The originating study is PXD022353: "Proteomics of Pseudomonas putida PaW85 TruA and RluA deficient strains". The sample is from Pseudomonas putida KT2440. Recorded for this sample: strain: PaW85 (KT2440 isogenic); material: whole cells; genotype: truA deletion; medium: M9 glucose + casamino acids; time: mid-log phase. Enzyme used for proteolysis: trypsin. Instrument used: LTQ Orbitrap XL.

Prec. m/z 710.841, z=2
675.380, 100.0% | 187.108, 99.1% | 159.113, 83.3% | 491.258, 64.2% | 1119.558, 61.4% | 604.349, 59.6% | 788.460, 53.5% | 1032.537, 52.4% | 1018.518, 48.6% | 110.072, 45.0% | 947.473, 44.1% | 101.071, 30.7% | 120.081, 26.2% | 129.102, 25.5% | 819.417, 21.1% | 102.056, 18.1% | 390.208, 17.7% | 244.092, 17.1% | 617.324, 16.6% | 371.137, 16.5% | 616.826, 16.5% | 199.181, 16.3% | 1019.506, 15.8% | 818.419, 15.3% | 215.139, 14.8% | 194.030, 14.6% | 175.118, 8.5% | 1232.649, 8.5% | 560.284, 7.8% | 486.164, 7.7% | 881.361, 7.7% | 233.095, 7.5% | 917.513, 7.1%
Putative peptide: EMQDELALTSQR
Conf.: 99%
Modifications: none
Elemental formula: C57H97N17O23S
Matched intensity: 42%
Backbone bonds with an ion: 8 of 11
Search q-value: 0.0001
Source protein: Beta-ketothiolase BktB (bktB, Q88GH0)
Protein positions: 175-186
Protein's organism: Pseudomonas putida
Stretches of unproven order: E1-Q3, S10-Q11
Assignments: 101.071 [immonium Q] | 102.056 [a1] | 175.118 [y1] | 233.095 [a2] | 371.137 [b3-H2O] | 390.208 [y3] | 486.164 [b4-H2O] | 491.258 [y4] | 604.349 [y5] | 675.380 [y6] | 788.460 [y7] | 917.513 [y8] | 1032.537 [y9]